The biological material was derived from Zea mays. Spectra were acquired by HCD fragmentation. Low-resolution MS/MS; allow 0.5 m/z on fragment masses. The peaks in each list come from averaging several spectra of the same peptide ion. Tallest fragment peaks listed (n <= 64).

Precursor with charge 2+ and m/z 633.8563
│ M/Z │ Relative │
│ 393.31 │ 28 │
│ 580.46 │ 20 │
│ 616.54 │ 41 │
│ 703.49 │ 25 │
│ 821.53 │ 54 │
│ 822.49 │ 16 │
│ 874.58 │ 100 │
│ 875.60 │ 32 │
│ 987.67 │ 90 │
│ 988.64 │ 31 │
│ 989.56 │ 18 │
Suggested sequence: AAHLEEAVVSLK
Estimated confidence: 90%
PTMs: none
Calculated mass: 1265.6980 Da
Backbone bonds with an ion: 4 of 11
Fragment matches: 616.54 y6; 874.58 y8; 987.67 y9; 393.31 b4; 821.53 b8; 822.49 b8 isotope; 875.60 y8 isotope; 988.64 y9 isotope